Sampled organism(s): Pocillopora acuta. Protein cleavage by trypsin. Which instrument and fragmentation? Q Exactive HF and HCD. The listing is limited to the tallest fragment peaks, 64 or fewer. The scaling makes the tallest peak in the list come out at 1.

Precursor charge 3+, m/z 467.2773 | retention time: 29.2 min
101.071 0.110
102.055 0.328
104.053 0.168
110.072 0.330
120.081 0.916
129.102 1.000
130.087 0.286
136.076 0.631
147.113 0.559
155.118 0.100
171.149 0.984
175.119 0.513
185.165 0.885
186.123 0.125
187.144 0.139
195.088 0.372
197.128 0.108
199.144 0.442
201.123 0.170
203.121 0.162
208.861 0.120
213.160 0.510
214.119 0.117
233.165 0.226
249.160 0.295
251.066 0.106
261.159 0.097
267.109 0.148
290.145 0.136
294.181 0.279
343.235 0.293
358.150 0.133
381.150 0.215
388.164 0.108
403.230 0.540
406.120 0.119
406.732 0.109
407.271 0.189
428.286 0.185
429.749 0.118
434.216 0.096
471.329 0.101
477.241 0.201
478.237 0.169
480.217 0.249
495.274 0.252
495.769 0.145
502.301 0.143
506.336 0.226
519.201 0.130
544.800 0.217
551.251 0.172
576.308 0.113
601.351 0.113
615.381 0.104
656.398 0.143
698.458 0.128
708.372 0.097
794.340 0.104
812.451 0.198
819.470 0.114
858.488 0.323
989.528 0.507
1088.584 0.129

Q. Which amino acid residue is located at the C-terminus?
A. Lysine, K.

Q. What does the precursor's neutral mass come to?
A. Subtract 1.00728 from the m/z and multiply the result by 3: 1398.810 Da.

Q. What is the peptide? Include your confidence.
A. VVIVMC[+57.0215]NLKPVK
Chance of being right: 99%

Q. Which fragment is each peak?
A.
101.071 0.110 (unknown)
102.055 0.328 (unknown)
104.053 0.168 (M immonium)
110.072 0.330 (unknown)
120.081 0.916 (unknown)
129.102 1.000 (y1-H2O)
130.087 0.286 (y1-NH3)
136.076 0.631 (unknown)
147.113 0.559 (y1)
155.118 0.100 (unknown)
171.149 0.984 (a2)
175.119 0.513 (unknown)
185.165 0.885 (unknown)
186.123 0.125 (unknown)
187.144 0.139 (unknown)
195.088 0.372 (unknown)
197.128 0.108 (unknown)
199.144 0.442 (b2)
201.123 0.170 (unknown)
203.121 0.162 (unknown)
208.861 0.120 (unknown)
213.160 0.510 (unknown)
214.119 0.117 (unknown)
233.165 0.226 (unknown)
249.160 0.295 (unknown)
251.066 0.106 (unknown)
261.159 0.097 (unknown)
267.109 0.148 (unknown)
290.145 0.136 (unknown)
294.181 0.279 (unknown)
343.235 0.293 (y3)
358.150 0.133 (unknown)
381.150 0.215 (unknown)
388.164 0.108 (int(C[+57.0215]NL))
403.230 0.540 (unknown)
406.120 0.119 (int(MC[+57.0215]N))
406.732 0.109 (unknown)
407.271 0.189 (unknown)
428.286 0.185 (unknown)
429.749 0.118 (y7^2+)
434.216 0.096 (unknown)
471.329 0.101 (y4)
477.241 0.201 (unknown)
478.237 0.169 (unknown)
480.217 0.249 (unknown)
495.274 0.252 (y8^2+)
495.769 0.145 (unknown)
502.301 0.143 (unknown)
506.336 0.226 (unknown)
519.201 0.130 (unknown)
544.800 0.217 (y9^2+)
551.251 0.172 (unknown)
576.308 0.113 (unknown)
601.351 0.113 (y10^2+)
615.381 0.104 (unknown)
656.398 0.143 (unknown)
698.458 0.128 (y6)
708.372 0.097 (unknown)
794.340 0.104 (unknown)
812.451 0.198 (unknown)
819.470 0.114 (unknown)
858.488 0.323 (y7)
989.528 0.507 (y8)
1088.584 0.129 (y9)
Another precursor seems to contribute: GHYTVGKEM[+15.9949]IDLVLDR (4+, m/z 466.24): y1 175.119, b2 195.088, y2 290.145, b3 358.150, y3 403.230, y4 502.301, y5 615.381